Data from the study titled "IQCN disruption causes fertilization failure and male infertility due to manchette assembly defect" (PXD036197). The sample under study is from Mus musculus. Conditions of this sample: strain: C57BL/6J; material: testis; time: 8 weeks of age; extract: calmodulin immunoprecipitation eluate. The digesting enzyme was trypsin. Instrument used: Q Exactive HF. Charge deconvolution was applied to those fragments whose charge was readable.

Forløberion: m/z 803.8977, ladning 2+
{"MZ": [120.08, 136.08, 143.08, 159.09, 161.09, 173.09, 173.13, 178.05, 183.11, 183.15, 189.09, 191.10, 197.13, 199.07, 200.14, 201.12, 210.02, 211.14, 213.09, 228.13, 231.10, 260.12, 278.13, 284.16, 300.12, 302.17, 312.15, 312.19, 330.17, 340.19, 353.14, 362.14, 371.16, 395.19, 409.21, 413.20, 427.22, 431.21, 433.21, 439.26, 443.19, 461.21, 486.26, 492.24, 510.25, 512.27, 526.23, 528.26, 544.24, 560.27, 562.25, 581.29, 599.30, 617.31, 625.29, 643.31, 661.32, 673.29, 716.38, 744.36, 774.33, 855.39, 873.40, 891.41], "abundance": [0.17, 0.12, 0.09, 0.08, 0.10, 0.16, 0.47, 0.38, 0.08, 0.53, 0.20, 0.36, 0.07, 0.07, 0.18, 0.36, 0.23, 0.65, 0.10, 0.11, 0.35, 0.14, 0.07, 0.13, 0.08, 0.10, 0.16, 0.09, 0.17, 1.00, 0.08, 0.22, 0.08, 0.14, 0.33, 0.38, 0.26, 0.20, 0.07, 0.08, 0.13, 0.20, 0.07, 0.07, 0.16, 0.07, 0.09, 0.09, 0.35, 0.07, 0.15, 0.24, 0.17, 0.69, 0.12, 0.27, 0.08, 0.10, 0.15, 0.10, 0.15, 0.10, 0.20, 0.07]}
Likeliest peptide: no confident match